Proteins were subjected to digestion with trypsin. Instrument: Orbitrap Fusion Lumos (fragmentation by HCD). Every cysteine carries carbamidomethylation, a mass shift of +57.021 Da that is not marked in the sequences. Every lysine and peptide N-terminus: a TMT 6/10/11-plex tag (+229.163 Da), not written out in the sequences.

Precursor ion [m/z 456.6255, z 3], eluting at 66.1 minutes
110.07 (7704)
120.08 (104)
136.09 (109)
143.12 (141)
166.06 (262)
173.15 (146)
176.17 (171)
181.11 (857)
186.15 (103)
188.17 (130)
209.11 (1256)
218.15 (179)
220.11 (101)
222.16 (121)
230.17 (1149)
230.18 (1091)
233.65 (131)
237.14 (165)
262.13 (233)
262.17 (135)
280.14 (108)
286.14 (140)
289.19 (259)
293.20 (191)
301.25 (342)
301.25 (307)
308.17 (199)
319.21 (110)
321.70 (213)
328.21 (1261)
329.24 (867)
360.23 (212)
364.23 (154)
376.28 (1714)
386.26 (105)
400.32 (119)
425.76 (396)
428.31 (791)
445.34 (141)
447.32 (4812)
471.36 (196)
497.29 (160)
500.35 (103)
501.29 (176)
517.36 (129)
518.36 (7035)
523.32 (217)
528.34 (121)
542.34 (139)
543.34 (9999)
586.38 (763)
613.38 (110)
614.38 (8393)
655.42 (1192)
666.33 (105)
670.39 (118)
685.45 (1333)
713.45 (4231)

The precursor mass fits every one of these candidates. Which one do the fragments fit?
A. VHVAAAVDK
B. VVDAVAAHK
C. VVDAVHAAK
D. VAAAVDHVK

(C)

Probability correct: 90%
Fragment assignments: 543.34 [b3] | 614.38 [b4] | 110.07 [immonium H] | 518.36 [y3] | 447.32 [y2] | 713.45 [b5] | 376.28 [y1] | 685.45 [a5] | 328.21 [y4++] | 209.11 [HA internal] | 655.42 [y4] | 230.17 [cleaved tag] | 329.24 [b1] | 181.11 [HA-CO internal] | 428.31 [b2] | 586.38 [a4] | 425.76 [b6++] | 301.25 [a1] | 308.17 [AVH internal] | 237.14 [VH internal] | 286.14 [VDA internal] | 400.32 [a2] | 280.14 [HAA internal] | 500.35 [y3-H2O]